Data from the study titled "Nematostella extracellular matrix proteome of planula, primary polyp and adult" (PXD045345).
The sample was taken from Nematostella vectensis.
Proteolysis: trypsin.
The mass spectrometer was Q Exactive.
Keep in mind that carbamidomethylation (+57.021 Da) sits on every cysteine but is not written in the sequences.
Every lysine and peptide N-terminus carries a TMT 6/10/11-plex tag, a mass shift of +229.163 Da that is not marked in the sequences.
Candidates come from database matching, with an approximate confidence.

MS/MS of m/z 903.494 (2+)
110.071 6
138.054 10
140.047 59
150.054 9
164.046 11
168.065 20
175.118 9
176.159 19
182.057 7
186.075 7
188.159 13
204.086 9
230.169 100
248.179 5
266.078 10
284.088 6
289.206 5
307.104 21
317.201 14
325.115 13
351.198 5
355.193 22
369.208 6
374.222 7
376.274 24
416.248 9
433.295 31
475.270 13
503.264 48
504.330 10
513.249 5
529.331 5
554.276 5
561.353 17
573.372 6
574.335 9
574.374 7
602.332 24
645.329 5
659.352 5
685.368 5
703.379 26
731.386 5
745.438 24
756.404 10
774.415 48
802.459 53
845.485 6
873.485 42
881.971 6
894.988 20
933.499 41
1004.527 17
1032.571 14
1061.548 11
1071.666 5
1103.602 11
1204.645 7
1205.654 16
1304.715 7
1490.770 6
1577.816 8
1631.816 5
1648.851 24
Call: SGEVTAVMGPSGAGK
Conf.: almost certain
Could also be: none
Modified residues: only the fixed ones
Formula: C71[13C]8H134N18[15N]2O25S
Theoretical neutral mass: 1804.9759 Da
Matched intensity: 60%
Residues whose order the peaks leave open: P10-S11
Annotation:
- 376.27: y1
- 433.30: y2
- 504.33: y3
- 561.35: y4
- 745.44: y6
- 802.46: y7
- 933.50: y8
- 1032.57: y9
- 1103.60: y10
- 1204.65: y11
- 317.20: b1
- 374.22: b2
- 503.26: b3
- 602.33: b4
- 703.38: b5
- 774.42: b6
- 873.49: b7
- 1004.53: b8
- 1061.55: b9
- 685.37: b5-H2O
- 756.40: b6-H2O
- 289.21: a1
- 475.27: a3
- 574.34: a4
- 845.49: a7
- 230.17: intact tag